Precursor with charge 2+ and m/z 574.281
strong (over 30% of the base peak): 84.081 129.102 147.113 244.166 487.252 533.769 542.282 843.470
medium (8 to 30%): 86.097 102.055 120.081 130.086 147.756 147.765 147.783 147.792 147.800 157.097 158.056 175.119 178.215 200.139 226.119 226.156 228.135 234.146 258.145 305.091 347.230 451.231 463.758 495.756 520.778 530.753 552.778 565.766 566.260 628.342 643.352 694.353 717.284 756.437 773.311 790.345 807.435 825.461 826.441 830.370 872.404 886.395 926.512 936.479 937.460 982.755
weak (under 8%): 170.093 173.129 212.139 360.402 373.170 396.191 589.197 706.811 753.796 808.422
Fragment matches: y1 +K at 147.113; y4 +PNE at 487.252; y5 +R at 643.352; y6 +L at 756.437; y7 +S at 843.470; y8(2+) +M(ox) at 495.756; y1-H2O at 129.102; y1-NH3 at 130.086; y2-H2O at 258.145; y3-NH3 at 373.170; y7-H2O at 825.461; y7-NH3 at 826.441; y8-CH4SO at 926.512; y8-CH4SO(2+) at 463.758; imm K-NH3 at 84.081; imm L/I at 86.097; imm E at 102.055
Best candidate: (ac)-NM(ox)SLRPNEK at M+1 (0.50) / (ac)-N(deam)M(ox)SLRPNEK (0.40)
Either deamidation, or the instrument picked a heavier isotope.

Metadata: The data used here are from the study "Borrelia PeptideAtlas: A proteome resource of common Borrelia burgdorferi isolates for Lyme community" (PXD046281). The sample derives from Borreliella burgdorferi. Conditions of this sample: run type: fraction series; strain: B31-5A4; extract: total proteome, high pH reversed-phase fractionation; fraction: fraction 11.